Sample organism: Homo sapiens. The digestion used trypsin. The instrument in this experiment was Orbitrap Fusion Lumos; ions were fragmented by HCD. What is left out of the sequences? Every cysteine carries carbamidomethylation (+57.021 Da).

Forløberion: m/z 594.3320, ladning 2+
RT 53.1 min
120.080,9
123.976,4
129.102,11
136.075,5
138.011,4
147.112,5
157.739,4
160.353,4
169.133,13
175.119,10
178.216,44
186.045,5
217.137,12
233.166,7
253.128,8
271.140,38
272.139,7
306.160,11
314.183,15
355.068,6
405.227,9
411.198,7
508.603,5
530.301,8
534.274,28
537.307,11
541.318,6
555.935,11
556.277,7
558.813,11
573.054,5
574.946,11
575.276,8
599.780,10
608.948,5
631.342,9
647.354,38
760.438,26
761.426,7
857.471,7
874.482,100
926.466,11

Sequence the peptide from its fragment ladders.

Taking the precursor at m/z 594.3320 with its charge of 2+, we get a neutral mass of 1186.649 Da.

Starting from water plus a proton (19.018), the y series reads from the C-terminus:
y1 175.119: +156.101 = R
y2 306.160: +131.041 = M
y3 405.227: +99.067 = V
y4 534.274: +129.047 = E
y5 647.354: +113.080 = L/I
y6 760.438: +113.084 = L/I
y7 874.482: +114.044 = N
Gap from the last y ion to MH+: 313.17 = an unread stretch

What the steps support is (313.17 Da)NLLEVMR; they leave the rest open. L is written for L/I.

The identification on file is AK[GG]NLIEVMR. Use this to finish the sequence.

The gap of 313.17 is AK[GG], calculated 313.175.
The whole peptide comes to 1186.649 Da, against 1186.649 measured.

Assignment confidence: firm, 99%
What each peak is: 874.482 [y7], 647.354 [y5], 534.274 [y4], 760.438 [y6], 314.183 [b2], 306.160 [y2], 558.813 [y8^2+], 175.119 [y1], 405.227 [y3], 411.198 [b3-NH3]